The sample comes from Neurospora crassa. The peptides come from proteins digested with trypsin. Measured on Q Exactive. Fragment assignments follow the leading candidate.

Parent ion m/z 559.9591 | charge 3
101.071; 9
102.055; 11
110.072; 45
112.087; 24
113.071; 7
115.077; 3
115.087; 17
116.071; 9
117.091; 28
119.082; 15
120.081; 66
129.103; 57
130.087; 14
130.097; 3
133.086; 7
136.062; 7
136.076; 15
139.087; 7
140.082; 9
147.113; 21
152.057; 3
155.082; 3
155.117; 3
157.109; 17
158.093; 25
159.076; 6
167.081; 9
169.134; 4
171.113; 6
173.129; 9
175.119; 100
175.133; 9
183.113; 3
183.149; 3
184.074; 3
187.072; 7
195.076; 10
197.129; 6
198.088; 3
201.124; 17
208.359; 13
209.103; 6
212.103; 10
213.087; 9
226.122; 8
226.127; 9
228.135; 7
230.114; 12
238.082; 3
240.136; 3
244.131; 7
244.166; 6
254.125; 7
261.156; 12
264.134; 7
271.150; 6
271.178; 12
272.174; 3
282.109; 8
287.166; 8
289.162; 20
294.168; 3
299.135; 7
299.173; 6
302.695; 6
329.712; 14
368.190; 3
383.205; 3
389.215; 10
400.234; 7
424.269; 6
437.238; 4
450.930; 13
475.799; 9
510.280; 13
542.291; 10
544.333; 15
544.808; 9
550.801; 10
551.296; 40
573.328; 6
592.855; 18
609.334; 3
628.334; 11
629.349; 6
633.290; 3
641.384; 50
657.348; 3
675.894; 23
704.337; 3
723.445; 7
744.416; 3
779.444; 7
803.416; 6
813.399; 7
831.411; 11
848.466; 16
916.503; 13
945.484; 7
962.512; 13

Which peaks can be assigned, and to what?
175.119 -> y1+, 641.384 -> y11++, 110.072 -> immonium H, 158.093 -> y1-NH3+, 112.087 -> immonium R-NH3, 675.894 -> y12-H3PO4++, 592.855 -> y10++, 157.109 -> y1-H2O+, 544.333 -> y9++, 230.114 -> b2+, 212.103 -> b2-H2O+, 101.071 -> immonium Q, 213.087 -> b2-NH3+, 475.799 -> y8++, 400.234 -> y3+, 299.135 -> b3-H3PO4+, 723.445 -> y6+, 383.205 -> y3-NH3+

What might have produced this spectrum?
1) TQS(ph)PPHARPLIPQR: secure, 99%

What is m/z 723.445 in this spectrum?
The annotation at m/z 723.445 is y6+, which stands for the last 6 residues (PLIPQR), charge 1+.

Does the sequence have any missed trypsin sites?
Missed sites: 0.

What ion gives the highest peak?
Ion y1+ is the peak at m/z 175.119: the last residue (R), charge 1+.

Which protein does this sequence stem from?
Increased rDNA silencing protein 4 (irs-4, Q7SB65), residues 620 to 633.